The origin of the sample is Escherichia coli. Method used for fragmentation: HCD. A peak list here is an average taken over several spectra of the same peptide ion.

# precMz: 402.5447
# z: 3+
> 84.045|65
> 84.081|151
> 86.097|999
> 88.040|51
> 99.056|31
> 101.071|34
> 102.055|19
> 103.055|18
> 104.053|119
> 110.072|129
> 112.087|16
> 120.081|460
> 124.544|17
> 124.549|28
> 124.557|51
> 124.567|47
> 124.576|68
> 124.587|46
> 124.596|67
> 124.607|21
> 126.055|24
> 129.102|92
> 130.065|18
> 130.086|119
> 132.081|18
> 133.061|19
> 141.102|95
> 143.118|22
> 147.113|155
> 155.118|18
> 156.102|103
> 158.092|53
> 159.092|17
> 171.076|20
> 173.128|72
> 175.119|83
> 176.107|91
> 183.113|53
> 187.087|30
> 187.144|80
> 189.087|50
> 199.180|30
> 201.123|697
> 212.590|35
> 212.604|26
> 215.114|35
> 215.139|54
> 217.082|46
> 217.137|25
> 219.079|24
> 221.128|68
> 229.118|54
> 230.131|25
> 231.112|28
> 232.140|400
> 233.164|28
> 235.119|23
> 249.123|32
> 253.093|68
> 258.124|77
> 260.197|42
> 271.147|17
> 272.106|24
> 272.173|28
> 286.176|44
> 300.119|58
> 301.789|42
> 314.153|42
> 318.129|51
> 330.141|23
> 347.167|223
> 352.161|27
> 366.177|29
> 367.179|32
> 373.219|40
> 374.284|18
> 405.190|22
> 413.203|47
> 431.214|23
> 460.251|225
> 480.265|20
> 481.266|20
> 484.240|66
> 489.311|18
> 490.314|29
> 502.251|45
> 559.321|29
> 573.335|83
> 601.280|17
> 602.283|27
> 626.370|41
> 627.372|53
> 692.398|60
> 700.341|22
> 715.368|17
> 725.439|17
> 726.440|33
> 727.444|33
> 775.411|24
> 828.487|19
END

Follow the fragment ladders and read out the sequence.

The precursor's neutral mass is 1204.612 Da, given m/z 402.5447 and charge 3+.

With water plus a proton (19.018) as the starting point, the y ladder from the C-terminus reads:
y1 175.119: +156.101 = R
y2 232.140: +57.021 = G
y3 347.167: +115.027 = D
y4 460.251: +113.084 = L/I
y5 573.335: +113.084 = L/I
y7 775.411: +202.076 = a mass that would fit A + M, or C + V, or D + S, or T + T
Gap between the last y ion and the whole peptide (MH+): 430.21 = residues left unassigned

Start at 1.007 (a proton) and follow the b series from the N-terminus:
b2 217.082: +216.075 = a mass that would fit C + L/I, or D + T, or E + S
b3 318.129: +101.047 = T
b4 431.214: +113.085 = L/I
b5 502.251: +71.037 = A

The complement of y 573.335 lies 131.04 from b 502.251: M

These singly charged ions give only part of the sequence: <216.075>TLAMLLDGR. Read L as L or I.

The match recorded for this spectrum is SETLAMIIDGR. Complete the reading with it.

SE accounts for the 216.075 gap (calc. 216.075).
Calculated mass 1204.612 Da; observed 1204.612 Da.

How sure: high, 99%
Ions assigned: y1 +R 175.119, y2 +G 232.140, y3 +D 347.167, y4 +I 460.251, y5 +I 573.335, y7 +AM 775.411, b2 +SE 217.082, b3 +T 318.129, b4 +L 431.214, b5 +A 502.251, y1-NH3 158.092, y2-NH3 215.114, y3-NH3 330.141, b3-H2O 300.119, b4-H2O 413.203, b5-H2O 484.240, a2 189.087, internal-TLA 286.176, imm(E-H2O) 84.045, imm(L/I) 86.097, imm(D) 88.040, imm(E) 102.055, imm(M) 104.053, imm(R-NH3) 112.087